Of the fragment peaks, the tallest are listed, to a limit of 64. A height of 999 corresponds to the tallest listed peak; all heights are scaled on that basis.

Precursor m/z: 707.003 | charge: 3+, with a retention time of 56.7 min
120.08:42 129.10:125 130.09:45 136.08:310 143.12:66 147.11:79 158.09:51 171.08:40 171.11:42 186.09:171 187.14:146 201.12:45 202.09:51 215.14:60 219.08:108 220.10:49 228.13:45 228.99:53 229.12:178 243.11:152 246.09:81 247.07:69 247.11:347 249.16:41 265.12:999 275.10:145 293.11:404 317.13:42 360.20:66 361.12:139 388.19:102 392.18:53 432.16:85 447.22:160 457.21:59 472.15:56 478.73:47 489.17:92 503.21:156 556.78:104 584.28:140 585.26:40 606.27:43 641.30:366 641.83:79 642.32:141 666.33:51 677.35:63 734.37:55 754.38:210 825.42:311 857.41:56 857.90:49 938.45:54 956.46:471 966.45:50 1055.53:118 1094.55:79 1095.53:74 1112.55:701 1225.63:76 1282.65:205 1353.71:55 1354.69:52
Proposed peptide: EYIDMNAGIGVMALGHGNEK
Reliability: high
Modified residues: none
Backbone bonds with an ion: 15 of 19
Measured neutral mass: 2117.987 Da
Identified fragments: 265.12 a(2), 1112.55 y(11), 956.46 y(9), 293.11 b(2), 641.30 y(6), 825.42 y(8), 136.08 Imm-Y, 754.38 y(7), 1282.65 y(13), 229.12 internal-ID, 186.09 internal-NA, 447.22 y(4), 503.21 b(4)-H2O, 243.11 internal-NAG, 275.10 b(2)-H2O, 584.28 y(5), 361.12 internal-DMN, 129.10 y(1)-H2O, 1055.53 y(10), 219.08 internal-DM-CO, 556.78 y(11) 2+, 388.19 b(3)-H2O, 432.16 internal-DMNA, 246.09 internal-MN, 641.83 y(13) 2+, 147.11 y(1), 1094.55 y(11)-H2O, 1225.63 y(12), 1095.53 y(11)-NH3, 247.07 internal-DM, 143.12 internal-GI-CO, 677.35 y(14) 2+, 857.41 y(17) 2+, 734.37 y(15) 2+, 938.45 y(9)-H2O, 392.18 internal-YID, 158.09 internal-NA-CO, 478.73 y(9) 2+, 130.09 y(1)-NH3, 201.12 internal-ID-CO, 228.13 internal-GIG, 171.11 internal-GI, 317.13 internal-MNA

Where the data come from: Experimental condition: organism: Metallosphaera javensis; material: whole cells; treatment: none (host monoculture). Digestion enzyme: trypsin. Which instrument and fragmentation? Orbitrap Exploris 480 and HCD.